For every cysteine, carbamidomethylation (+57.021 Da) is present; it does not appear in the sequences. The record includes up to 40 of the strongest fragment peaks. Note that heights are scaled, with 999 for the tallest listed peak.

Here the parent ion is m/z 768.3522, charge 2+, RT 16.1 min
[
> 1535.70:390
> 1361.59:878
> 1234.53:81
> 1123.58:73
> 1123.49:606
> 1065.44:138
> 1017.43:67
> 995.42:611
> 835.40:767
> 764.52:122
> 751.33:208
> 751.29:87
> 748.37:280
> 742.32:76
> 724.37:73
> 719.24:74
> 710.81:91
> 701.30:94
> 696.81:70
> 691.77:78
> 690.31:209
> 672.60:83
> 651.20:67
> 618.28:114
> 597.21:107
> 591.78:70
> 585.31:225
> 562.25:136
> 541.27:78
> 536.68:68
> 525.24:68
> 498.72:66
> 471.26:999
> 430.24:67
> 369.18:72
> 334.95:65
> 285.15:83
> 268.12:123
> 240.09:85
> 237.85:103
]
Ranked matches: {"GVQQQCSYNPAQR": "99%"}
Mods: only the fixed ones; Chemical formula: C62H98N22O22S; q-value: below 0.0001; Observed mass: 1534.690 Da
Explained peaks: 471.26 y4; 585.31 y5; 748.37 y6; 835.40 y7; 995.42 y8; 1123.49 y9; 562.25 y9++; 690.31 y11++; 285.15 b3; 541.27 b5; 701.30 b6; 1065.44 b9; 1361.59 b12; 1234.53 y10-NH3; 1535.70 parent

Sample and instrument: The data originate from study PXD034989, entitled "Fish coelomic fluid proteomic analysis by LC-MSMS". Digestion of the proteins employed trypsin. The instrument was timsTOF Pro.